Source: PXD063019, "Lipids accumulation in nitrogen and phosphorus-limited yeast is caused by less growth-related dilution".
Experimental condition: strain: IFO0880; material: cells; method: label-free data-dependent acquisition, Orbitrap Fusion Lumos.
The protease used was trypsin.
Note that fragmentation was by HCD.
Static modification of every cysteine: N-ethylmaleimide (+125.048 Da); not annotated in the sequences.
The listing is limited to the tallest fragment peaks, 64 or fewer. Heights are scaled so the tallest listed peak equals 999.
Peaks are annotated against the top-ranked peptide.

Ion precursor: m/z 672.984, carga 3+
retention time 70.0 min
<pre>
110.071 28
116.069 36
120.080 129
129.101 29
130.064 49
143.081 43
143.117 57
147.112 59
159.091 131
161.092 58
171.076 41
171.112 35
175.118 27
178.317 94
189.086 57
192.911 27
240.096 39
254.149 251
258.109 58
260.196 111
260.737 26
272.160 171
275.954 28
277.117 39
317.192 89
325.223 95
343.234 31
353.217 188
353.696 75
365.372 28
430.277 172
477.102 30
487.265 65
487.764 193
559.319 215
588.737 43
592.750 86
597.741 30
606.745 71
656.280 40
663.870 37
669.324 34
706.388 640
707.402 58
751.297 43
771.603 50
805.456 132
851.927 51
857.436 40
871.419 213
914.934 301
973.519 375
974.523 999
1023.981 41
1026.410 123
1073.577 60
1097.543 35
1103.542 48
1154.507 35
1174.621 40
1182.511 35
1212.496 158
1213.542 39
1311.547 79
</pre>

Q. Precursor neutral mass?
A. 2015.930 Da, i.e. (m/z − 1.00728) × 3.

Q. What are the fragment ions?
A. y1 +R = 175.118; y3 +AA = 317.192; y4 +L = 430.277; y5 +E = 559.319; y6 +F = 706.388; y6^2+ = 353.696; y7 +V = 805.456; y15^2+ = 871.419; y16^2+ +S = 914.934; b2 +ST = 189.086; b10 = 1026.410; b11 +W = 1212.496; b11^2+ = 606.745; b12 +V = 1311.547; b12^2+ = 656.280; y8-H2O = 973.519; y8-NH3 = 974.523; y8-H2O^2+ = 487.265; y8-NH3^2+ = 487.764; b2-H2O = 171.076; b3-H2O = 258.109; b11-H2O^2+ = 597.741; a2 = 161.092; int. AA = 143.081; int. FE = 277.117; immonium H = 110.071; immonium F = 120.080; immonium W = 159.091

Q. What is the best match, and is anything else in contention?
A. {"STSPQAHDSDWVFELAAR": "confident"}

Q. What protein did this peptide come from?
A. RHTO0S12e01882g1_1 (RHTO0S_12e01882g, A0A061BGV4, Rhodotorula toruloides), residues 374 to 391; the same sequence is also encoded elsewhere (other genes: 3).

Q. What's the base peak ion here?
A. The signal at m/z 974.523 corresponds to y8-NH3, namely the last 8 residues (WVFELAAR), charge 1+ after loss of ammonia.

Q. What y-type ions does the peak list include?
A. y1, y3, y4, y5, y6, y7, y15 and y16.